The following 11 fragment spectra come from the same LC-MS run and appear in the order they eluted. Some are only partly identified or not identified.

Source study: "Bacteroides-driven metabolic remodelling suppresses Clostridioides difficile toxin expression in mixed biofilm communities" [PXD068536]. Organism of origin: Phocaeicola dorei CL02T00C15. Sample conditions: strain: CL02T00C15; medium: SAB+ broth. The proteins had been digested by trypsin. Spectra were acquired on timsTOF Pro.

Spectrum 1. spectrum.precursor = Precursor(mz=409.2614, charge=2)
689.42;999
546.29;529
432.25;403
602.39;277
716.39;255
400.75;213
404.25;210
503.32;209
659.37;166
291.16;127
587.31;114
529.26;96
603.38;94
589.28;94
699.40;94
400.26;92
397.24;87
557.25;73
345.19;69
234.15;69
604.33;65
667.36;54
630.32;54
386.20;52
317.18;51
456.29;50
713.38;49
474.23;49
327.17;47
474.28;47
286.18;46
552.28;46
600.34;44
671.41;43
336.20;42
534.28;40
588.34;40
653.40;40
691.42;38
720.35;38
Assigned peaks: {"234.15": "y2", "286.18": "b3", "291.16": "y3", "397.24": "b4-NH3", "400.26": "prec-H2O++", "400.75": "prec-NH3++", "404.25": "y4", "603.38": "y6", "653.40": "b7-H2O", "671.41": "b7"}
Sequence: TLAKIGSK [85%]; anything else [15%]
Mods: none
Order taken from the database: T1-L2

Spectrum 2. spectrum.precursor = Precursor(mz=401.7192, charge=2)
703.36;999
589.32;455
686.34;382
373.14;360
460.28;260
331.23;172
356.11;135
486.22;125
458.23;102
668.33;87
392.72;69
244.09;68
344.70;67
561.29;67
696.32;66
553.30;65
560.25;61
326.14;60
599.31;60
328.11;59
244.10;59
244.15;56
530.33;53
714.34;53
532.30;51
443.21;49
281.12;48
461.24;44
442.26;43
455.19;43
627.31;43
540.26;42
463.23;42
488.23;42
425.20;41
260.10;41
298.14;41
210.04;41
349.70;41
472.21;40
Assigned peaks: {"244.09": "int(NE)", "331.23": "y3", "373.14": "int(NEE)", "392.72": "prec-H2O++", "442.26": "y4-H2O", "460.28": "y4", "472.21": "b4", "589.32": "y5", "686.34": "y6-NH3", "703.36": "y6"}
Sequence: VNEEIAK [70%]; anything else [30%]

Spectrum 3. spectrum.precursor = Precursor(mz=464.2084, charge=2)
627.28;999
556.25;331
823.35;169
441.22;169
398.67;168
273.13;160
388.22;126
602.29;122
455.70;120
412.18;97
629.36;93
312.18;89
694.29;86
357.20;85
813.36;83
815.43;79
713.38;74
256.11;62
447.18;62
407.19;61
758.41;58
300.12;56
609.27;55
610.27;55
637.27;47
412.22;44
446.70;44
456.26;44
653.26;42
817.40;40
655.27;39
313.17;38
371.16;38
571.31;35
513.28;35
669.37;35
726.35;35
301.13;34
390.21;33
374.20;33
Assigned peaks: nothing assigned
Sequence: unknown

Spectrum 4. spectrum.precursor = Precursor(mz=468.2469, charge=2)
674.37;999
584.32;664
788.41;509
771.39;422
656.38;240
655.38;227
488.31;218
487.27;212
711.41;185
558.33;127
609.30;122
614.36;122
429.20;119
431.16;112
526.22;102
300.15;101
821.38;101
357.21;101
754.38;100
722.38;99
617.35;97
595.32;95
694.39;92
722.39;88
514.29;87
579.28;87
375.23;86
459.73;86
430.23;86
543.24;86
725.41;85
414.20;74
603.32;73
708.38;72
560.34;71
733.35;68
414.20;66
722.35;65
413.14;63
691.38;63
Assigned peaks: nothing assigned
Sequence: not identified

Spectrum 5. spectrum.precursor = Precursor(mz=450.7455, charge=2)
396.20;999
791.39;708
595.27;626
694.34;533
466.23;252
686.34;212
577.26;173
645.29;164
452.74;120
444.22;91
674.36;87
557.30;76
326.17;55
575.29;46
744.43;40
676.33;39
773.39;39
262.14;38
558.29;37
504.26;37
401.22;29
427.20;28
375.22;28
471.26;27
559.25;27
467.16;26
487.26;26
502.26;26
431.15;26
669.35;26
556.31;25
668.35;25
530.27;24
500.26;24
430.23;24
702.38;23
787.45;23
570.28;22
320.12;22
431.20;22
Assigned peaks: {"326.17": "b3-H2O", "444.22": "y4", "557.30": "y5", "669.35": "b6", "686.34": "y6"}
Sequence: TIELPDGR [75%]; anything else [25%]

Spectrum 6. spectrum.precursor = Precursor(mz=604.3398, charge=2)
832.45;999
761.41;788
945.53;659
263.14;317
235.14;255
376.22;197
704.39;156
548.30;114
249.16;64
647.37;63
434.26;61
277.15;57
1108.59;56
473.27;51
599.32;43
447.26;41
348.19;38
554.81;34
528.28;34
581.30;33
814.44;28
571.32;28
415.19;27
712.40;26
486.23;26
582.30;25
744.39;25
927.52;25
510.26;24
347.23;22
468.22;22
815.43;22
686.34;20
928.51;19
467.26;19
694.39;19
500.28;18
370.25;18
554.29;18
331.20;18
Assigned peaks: nothing assigned
Sequence: not identified

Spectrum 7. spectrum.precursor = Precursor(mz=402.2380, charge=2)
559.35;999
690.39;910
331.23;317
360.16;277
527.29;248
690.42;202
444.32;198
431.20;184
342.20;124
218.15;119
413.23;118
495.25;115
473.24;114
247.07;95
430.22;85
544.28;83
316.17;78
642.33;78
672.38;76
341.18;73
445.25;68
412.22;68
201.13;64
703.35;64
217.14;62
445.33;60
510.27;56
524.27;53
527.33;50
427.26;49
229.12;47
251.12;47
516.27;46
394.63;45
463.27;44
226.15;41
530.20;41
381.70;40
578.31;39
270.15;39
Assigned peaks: {"217.14": "a2", "229.12": "int(DI)", "247.07": "int(MD)", "331.23": "y3", "360.16": "b3", "431.20": "int(MDIA)", "444.32": "y4", "445.25": "a4", "473.24": "b4", "544.28": "b5", "559.35": "y5", "672.38": "y6-H2O", "690.39": "y6"}
Sequence: LMDIAIK [98%]
Mods: none
Order taken from the database: I6-K7

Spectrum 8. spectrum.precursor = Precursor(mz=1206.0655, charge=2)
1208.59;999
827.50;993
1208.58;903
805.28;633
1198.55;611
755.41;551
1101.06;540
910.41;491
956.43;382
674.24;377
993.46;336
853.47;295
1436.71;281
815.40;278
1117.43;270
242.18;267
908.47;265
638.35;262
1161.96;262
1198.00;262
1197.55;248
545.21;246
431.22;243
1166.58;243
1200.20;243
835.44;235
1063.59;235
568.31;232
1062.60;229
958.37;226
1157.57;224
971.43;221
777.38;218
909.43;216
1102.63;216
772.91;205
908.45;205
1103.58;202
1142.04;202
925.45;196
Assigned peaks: {"242.18": "y2-H2O", "545.21": "b4", "568.31": "int(PATNLA)", "674.24": "b5", "805.28": "b6", "827.50": "y8", "925.45": "y18-NH3++", "958.37": "b8-NH3", "1102.63": "y11", "1197.55": "prec-NH3++", "1436.71": "y14"}
Sequence: DNWEEMGLNYGSSTPATNLAIK [60%]; anything else [40%]

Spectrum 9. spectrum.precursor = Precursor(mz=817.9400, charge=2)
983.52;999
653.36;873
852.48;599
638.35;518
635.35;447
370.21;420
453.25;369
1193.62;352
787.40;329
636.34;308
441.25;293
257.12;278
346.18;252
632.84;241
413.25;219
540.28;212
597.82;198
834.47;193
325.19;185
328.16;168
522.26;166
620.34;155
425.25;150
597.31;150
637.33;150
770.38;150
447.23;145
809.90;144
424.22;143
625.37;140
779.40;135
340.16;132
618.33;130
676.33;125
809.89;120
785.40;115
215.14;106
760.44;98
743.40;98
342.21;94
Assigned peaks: nothing assigned
Sequence: unknown
Part of the spectrum fits: ANAIAPGFIITDMTAK [z=2] - b3 257.12, b4 370.21, b5 441.25, y7 779.40, y11 1193.62

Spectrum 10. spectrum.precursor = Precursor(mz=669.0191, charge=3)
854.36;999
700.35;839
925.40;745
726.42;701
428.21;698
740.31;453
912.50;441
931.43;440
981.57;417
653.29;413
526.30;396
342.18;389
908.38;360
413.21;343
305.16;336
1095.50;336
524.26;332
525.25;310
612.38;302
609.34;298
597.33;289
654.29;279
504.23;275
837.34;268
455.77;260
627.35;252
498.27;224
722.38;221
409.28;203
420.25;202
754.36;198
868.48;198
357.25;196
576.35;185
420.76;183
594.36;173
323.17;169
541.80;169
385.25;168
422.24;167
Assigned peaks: nothing assigned
Sequence: none found

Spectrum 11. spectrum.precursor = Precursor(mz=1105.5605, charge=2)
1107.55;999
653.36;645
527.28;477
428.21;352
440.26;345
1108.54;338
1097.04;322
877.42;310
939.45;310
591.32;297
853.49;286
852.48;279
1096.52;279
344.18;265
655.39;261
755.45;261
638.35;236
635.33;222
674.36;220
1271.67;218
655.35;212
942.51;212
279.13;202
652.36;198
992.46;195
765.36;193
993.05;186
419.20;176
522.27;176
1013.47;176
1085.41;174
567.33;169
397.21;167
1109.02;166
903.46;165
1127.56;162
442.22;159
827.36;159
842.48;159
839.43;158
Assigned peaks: nothing assigned
Sequence: no peptide assigned